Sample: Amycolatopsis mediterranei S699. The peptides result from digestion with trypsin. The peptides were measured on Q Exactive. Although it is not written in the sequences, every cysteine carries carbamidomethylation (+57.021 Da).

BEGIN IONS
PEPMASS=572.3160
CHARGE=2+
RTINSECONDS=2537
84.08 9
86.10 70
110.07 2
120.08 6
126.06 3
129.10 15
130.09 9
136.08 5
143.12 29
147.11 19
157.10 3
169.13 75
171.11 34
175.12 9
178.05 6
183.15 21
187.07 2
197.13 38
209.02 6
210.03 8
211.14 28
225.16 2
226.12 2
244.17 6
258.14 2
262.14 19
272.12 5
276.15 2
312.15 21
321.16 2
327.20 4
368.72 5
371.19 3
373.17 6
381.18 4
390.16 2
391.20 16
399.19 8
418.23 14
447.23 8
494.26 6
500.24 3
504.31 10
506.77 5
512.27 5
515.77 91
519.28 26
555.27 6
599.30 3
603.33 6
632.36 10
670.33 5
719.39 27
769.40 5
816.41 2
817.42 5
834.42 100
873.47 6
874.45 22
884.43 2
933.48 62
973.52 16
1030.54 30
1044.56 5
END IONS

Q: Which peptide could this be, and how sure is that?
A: IPVDSITGVDK - high

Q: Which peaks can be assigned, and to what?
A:
imm K-NH3: 84.08
imm L/I: 86.10
y1-H2O: 129.10
y1-NH3: 130.09
y1: 147.11
GV internal: 157.10
PV-CO internal: 169.13
a2: 183.15
PV internal: 197.13
b2: 211.14
TGV internal: 258.14
y2: 262.14
GVD internal: 272.12
PVD internal: 312.15
TGVD internal: 373.17
PVDS internal: 399.19
y4: 418.23
b5-H2O: 494.26
y10-H2O++: 506.77
b5: 512.27
y10++: 515.77
y5: 519.28
y6: 632.36
y7: 719.39
y8-H2O: 816.41
y8: 834.42
y9: 933.48
y10: 1030.54
Probably co-isolated: VAVGDVVEVEK, charge 2, m/z 572.32; its peaks: b2 171.11, y2 276.15, b4 327.20, y5 603.33, y7 817.42, y8 874.45, y9 973.52, y10 1044.56